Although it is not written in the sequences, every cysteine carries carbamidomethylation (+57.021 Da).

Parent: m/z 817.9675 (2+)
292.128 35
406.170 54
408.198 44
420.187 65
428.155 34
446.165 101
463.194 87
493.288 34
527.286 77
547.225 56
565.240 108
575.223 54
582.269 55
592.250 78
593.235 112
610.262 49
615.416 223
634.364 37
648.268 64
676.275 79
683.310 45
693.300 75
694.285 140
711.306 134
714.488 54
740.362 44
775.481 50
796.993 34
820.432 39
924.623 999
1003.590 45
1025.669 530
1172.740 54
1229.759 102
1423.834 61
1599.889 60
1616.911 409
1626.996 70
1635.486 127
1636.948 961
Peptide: SGFNGFTPLVTLLLR
Posterior probability: 99%
Alternatives: none
Modified residues: none
Molecular formula: C77H123N19O20
Error: +0.8 ppm
Share of listed intensity explained: 55%
Bonds covered: 7 of 14
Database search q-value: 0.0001
Protein's organism: Mus musculus
Observed mass: 1633.920 Da
Peptide ends: one end was not made by the enzyme
Assignments: y8+ 924.623; y9+ 1025.669; y5+ 615.416; b7-NH3+ 694.285; b7+ 711.306; b6-NH3+ 593.235; y11+ 1229.759; b5-NH3+ 446.165; b5+ 463.194; b6-H2O+ 592.250; b7-H2O+ 693.300; internal-NGFT 420.187; a6+ 582.269; b4+ 406.170; y6+ 714.488; y10+ 1172.740; b6+ 610.262; a7+ 683.310; b3+ 292.128

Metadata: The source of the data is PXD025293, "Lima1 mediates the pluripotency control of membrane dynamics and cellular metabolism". Sample organism: Mus musculus. Conditions of this sample: treatment: proximity-dependent biotinylation of Lima1 interactors; extract: anti-biotin antibody enrichment of biotinylated peptides. Protein cleavage by trypsin. Instrument used: timsTOF Pro. These are deconvoluted peaks, so an ion of higher charge, the precursor included, can appear at its 1+ m/z.